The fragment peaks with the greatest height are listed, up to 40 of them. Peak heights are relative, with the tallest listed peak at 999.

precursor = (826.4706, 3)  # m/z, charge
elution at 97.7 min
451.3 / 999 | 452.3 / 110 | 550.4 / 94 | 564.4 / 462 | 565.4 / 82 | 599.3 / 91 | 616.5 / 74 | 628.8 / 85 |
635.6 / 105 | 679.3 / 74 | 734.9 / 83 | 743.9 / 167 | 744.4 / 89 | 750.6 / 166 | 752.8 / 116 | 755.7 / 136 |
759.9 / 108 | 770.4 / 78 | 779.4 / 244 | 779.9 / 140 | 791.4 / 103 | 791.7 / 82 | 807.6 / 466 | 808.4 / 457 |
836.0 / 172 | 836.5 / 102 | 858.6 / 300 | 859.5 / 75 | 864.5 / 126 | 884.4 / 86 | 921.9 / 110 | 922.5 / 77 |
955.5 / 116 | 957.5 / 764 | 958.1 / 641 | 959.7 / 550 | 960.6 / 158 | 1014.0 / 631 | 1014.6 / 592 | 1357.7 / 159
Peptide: (tmtpro)-LVVELTPDEADALGDALK(tmtpro) (90%)
Mods: a TMTpro tag on the N-terminus and a TMTpro tag on K18 | Backbone bonds with an ion: 10 of 17 | Protein: DUF3117 domain-containing protein (J4032_06065, A0ABY3WHQ3) | Taxon: Streptomyces formicae
Peak labels:
  451.3 y1
  452.3 y1 isotope
  564.4 y2
  565.4 y2 isotope
  616.5 b3
  635.6 y3
  734.9 b11-H2O++
  743.9 b11++
  750.6 y4
  759.9 y12++
  770.4 b12-H2O++
  779.4 b12++
  807.6 y5
  836.0 b13++
  858.6 b5
  859.5 b5 isotope
  864.5 b14++
  921.9 b15++
  957.5 b16++
  959.7 b6
  960.6 b6 isotope
  1014.0 b17++

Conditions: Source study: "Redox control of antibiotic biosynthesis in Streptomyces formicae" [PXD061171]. Sample: Streptomyces formicae. Sample details: material: whole-cell biomass; medium: SFM agar; time: 5 days growth. The peptides result from digestion with trypsin. Mass spectrometer Orbitrap Eclipse, fragmentation CID. Fragment m/z values are accurate only to about 0.5.